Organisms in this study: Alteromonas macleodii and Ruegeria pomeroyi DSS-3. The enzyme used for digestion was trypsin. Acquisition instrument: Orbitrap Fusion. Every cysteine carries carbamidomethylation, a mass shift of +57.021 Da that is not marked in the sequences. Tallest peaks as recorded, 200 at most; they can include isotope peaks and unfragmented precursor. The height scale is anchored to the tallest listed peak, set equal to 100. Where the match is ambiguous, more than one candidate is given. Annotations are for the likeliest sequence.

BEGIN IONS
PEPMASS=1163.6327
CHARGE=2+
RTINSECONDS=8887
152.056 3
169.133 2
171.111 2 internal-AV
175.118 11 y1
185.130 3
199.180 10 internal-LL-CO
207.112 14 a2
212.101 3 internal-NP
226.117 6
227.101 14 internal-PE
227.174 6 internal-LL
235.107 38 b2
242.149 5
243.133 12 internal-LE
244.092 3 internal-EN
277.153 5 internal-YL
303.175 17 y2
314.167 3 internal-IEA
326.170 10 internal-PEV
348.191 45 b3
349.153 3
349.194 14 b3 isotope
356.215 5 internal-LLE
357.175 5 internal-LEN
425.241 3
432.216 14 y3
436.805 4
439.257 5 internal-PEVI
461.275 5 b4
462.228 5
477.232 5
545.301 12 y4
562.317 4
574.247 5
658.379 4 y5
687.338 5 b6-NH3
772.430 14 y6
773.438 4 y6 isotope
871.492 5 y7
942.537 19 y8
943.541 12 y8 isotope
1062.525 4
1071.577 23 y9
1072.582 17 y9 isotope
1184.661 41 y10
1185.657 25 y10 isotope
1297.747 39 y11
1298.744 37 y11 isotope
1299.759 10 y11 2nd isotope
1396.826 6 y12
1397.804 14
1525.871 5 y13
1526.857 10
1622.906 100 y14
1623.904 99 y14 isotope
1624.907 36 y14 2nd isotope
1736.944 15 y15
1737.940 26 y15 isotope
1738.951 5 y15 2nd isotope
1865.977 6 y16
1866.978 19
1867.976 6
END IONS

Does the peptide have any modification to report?
Negative.

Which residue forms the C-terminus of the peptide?
Residue: arginine (R).

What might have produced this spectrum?
AYLLENPEVIIEAVNLLEQR
Reliability: 0.99
Next best: none

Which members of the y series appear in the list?
y1, y2, y3, y4, y5, y6, y7, y8, y9, y10, y11, y12, y13, y14, y15 and y16.

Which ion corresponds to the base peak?
You are looking at y14 at m/z 1622.906, which corresponds to the last 14 residues (PEVIIEAVNLLEQR), charge 1+.